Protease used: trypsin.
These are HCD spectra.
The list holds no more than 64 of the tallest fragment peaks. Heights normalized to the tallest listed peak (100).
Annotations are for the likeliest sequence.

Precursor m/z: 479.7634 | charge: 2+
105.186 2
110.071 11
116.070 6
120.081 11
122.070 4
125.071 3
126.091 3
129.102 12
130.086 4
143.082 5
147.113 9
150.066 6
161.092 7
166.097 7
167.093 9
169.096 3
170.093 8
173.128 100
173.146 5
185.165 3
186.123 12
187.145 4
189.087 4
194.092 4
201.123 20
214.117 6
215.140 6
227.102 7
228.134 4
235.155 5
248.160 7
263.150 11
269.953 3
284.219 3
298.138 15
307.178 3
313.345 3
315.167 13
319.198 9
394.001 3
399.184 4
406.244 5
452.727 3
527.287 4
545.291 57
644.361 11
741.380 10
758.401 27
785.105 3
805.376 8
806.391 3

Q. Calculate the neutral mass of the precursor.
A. (m/z − 1.00728) × 2 = 957.512 Da.

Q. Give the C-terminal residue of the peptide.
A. Lysine (K)

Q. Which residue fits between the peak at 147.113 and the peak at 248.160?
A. Gap: 101.047 | Match: threonine (T) | Residue mass: 101.048

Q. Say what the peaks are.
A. [(129.10, "y1-H2O"), (130.09, "y1-NH3"), (147.11, "y1"), (173.13, "a2"), (186.12, "internal NV-CO"), (201.12, "b2"), (214.12, "internal NV"), (227.10, "internal PE"), (228.13, "internal LN"), (248.16, "y2"), (298.14, "b3-NH3"), (315.17, "b3"), (319.20, "y3"), (399.18, "internal PEAT"), (527.29, "y5-H2O"), (545.29, "y5"), (644.36, "y6"), (741.38, "y7-NH3"), (758.40, "y7")]

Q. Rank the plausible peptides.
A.
1) SLNVPEATK	secure